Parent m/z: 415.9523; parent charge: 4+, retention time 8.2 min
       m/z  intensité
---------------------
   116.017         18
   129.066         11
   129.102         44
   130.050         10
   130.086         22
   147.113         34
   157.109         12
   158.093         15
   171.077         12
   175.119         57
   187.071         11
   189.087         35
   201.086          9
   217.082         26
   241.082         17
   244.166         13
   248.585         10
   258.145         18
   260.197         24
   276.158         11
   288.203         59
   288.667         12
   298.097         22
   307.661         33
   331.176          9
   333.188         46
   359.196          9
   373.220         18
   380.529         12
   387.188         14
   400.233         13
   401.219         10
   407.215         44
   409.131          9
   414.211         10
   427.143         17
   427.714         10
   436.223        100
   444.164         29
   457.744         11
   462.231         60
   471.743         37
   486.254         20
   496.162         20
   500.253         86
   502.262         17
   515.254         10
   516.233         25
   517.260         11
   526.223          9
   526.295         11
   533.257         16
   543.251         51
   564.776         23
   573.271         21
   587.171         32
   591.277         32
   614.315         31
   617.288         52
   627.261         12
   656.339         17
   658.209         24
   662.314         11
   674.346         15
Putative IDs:
#1 RSPTTRGDAGEQEEK, good
Mods: none | Calculated mass: 1659.7812 Da | Explained intensity: 29% | Protein's organism: Mus musculus | Precursor neutral mass: 1659.780 Da | Order not shown by the fragments: R1-D8, Q12-E13
Peaks accounted for: {"y1-H2O": 129.10, "y1-NH3": 130.09, "y1": 147.11, "y2-H2O": 258.15, "y2": 276.16, "y3-H2O": 387.19, "b8-NH3++": 427.71, "b8++": 436.22, "b9++": 471.74, "b10++": 500.25, "y4-H2O": 515.25, "y4-NH3": 516.23, "y4": 533.26, "b11++": 564.78}

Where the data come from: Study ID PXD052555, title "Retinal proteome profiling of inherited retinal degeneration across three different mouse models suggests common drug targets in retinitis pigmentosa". The sample derives from Mus musculus. Retinal proteomes of inherited retinal degeneration mouse models were compared with age- and sex-matched wild-type mice to find shared disease pathways and possible drug targets in retinitis pigmentosa. This set holds the rd10 cohort reared in darkness to postnatal day 28, then moved to cyclic light and sampled at postnatal day 38, with 6 rd10 and 6 wild-type retinas analysed by data-dependent acquisition. Frozen retinas ground in liquid nitrogen, lysed in SDC buffer, reduced with TCEP, alkylated with chloroacetamide, digested with Lys-C and trypsin, desalted on C18; label-free DDA LC-MS/MS on Q Exactive, MaxQuant/MaxLFQ quantification. The sample: material: retina; genotype: wild type; health: healthy; time: postnatal day 38; setting: dark rearing to postnatal day 28, then cyclic light rearing for 9 days; sex: female. The digestion used trypsin. Fragmentation: HCD; instrument: Q Exactive.